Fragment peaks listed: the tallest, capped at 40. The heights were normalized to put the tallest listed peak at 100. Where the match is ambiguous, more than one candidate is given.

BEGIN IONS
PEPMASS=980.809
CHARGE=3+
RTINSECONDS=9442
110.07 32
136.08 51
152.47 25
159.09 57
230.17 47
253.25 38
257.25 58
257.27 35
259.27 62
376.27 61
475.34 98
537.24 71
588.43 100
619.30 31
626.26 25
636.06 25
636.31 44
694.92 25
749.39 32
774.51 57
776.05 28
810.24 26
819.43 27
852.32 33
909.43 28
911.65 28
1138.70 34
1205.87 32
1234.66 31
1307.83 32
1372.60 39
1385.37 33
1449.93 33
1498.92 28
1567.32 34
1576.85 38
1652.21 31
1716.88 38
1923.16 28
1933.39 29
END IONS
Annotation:
376.27 → y1
475.34 → y2
588.43 → y3
774.51 → y4
537.24 → b5
636.31 → b6
749.39 → b7
110.07 → immonium H
136.08 → immonium Y
159.09 → immonium W
230.17 → cleaved tag
Candidate peptides:
  NLDHGVLC(cam)IGYGTDDSGNDYWLVK(tmt) (90%)
PTMs: carbamidomethylation on C8 and a TMT 6/10/11-plex tag on K24
Molecular formula: C127[13C]4H195N32[15N]O42S
Theoretical neutral mass: 2939.3963 Da
Matched intensity: 41%
Protein match: Cathepsin L (MGAL_10B048562, A0A8B6ERX1)
Position in protein: 308-331
Protein's organism: Mytilus galloprovincialis
Residues whose order the peaks leave open: N1-G5, C8-Y20

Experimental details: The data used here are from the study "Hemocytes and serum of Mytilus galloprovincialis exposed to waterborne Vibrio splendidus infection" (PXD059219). The analysed material came from Mytilus galloprovincialis. Recorded for this sample: run type: fraction series; material: hemocytes; tmt mix: 5 control and 5 Vibrio splendidus infected pools; fraction: high pH fraction 4. The digesting enzyme was trypsin. MS/MS acquired on LTQ Orbitrap Elite.